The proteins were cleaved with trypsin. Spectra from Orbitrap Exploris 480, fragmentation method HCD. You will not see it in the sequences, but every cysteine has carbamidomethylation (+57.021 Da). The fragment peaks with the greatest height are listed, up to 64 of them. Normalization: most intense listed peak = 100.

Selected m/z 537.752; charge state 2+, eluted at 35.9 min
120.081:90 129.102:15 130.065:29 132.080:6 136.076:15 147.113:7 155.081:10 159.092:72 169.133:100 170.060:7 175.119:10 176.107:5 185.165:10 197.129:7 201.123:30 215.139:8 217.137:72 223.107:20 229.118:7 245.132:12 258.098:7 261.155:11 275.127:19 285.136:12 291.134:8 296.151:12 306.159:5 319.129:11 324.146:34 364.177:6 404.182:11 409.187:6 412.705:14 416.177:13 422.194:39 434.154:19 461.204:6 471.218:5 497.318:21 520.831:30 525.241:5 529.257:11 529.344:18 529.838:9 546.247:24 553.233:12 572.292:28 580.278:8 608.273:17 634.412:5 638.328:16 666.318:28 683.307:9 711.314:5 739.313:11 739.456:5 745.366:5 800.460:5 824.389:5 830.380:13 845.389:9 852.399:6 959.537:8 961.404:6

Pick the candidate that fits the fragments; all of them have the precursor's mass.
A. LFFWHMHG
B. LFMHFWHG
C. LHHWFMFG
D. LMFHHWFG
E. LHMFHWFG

Which one? D, LMFHHWFG.

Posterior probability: 99%
Fragment assignments:
120.081 → imm F
159.092 → imm W
217.137 → a2
223.107 → y2
245.132 → b2
409.187 → y3
416.177 → int MFH
422.194 → int FHH
461.204 → int HHW
529.257 → b4
546.247 → y4
553.233 → int MFHH
608.273 → int FHHW
666.318 → b5
683.307 → y5
830.380 → y6
852.399 → b6
961.404 → y7